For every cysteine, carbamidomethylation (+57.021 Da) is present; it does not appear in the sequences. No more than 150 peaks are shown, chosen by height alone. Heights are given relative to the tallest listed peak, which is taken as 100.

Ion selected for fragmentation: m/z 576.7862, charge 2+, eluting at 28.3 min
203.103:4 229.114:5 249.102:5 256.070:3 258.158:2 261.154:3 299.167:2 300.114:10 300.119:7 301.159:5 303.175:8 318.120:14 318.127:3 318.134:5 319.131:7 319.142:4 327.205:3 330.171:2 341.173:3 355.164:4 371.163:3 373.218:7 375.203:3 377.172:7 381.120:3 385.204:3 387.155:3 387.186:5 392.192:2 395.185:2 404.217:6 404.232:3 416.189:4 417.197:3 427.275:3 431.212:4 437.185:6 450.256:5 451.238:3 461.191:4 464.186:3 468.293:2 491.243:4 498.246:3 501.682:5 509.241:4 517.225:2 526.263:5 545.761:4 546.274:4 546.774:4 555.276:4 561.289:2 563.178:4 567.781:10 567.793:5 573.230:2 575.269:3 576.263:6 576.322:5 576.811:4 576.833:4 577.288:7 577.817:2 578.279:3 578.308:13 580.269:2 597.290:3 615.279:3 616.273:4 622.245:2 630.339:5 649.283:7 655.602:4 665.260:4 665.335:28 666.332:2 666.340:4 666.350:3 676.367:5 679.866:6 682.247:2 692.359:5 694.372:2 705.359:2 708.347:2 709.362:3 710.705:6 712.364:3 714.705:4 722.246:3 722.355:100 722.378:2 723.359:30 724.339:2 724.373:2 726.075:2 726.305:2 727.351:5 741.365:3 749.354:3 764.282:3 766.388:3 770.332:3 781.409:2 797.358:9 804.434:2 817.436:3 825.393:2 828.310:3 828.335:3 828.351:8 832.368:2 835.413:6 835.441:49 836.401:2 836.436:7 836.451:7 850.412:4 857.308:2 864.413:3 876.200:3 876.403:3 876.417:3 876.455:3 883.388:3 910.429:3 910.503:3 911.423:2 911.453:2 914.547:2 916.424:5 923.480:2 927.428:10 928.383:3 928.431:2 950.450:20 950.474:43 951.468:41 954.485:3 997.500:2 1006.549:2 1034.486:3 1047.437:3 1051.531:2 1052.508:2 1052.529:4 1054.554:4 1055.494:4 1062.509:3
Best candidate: TTDLGSQFQR
Estimated confidence: near certain
Mods: none | Monoisotopic mass: 1151.5571 Da | Precursor error: +0.6 ppm | Share of listed intensity explained: 37% | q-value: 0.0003 | Protein: Transcription regulator TrmB N-terminal domain-containing protein (NEF87_000448, A0ABY6HLH3) | Protein positions: 427-436 | Precursor neutral mass: 1151.558 Da | Residues the ladder does not order: S6-F8, Q9-R10
What each peak is: b2 at 203.103; b3-18 at 300.119; y2 at 303.175; b3 at 318.127; internal TDLG at 387.186; b4 at 431.212; y9^2 at 526.263; prec-18^2 at 567.781; y5 at 665.335; y5 13C at 666.332; y5 13C at 666.340; y6 at 722.355; y6 13C at 723.359; y7-18 at 817.436; b8-18 at 832.368; y7 at 835.441; y7 13C at 836.436; y7 13C at 836.451; y8 at 950.474; y9-17 at 1034.486; y9 at 1051.531

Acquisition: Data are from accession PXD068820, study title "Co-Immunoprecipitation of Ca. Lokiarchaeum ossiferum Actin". Species of origin: Candidatus Lokiarchaeum ossiferum. Digestion was done with trypsin. For these measurements the instrument was timsTOF HT.